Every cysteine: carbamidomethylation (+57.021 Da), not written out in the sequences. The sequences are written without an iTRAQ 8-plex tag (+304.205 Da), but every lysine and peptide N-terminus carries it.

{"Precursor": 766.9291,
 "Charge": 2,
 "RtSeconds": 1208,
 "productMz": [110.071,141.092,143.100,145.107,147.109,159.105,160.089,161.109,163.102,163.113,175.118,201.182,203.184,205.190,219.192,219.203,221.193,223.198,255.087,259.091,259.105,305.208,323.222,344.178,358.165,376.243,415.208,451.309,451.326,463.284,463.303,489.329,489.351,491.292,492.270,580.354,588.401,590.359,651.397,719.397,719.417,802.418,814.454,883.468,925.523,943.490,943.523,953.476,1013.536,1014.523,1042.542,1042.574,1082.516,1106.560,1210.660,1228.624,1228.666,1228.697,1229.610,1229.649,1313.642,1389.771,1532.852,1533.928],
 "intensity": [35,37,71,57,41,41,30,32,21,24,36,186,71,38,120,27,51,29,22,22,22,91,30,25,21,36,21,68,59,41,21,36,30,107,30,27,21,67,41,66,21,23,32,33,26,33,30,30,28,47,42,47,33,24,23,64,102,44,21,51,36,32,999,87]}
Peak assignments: 451.326 (y1), 580.354 (y2), 651.397 (y3), 814.454 (y4), 943.490 (y5), 1042.574 (y6), 491.292 (b1), 590.359 (b2), 719.397 (b3), 463.303 (a1), 1532.852 (precursor)
Top hit: WVEYAEK
Match confidence: very likely, 90%
Runners-up: nothing close
Modifications: only the fixed ones; Chemical formula: C58[13C]14H109N15[15N]2O19; Precursor error: -3.9 ppm; Share of listed intensity explained: 40%; Measured neutral mass: 1531.844 Da

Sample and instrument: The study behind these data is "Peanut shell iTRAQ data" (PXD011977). The sample was obtained from Arachis hypogaea. Conditions of this sample: run type: fraction series; material: shell; extract: high-pH reversed-phase peptide fraction; itraq channels: mixed treatment conditions. The enzyme used for digestion was trypsin. Note that the instrument was TripleTOF 5600.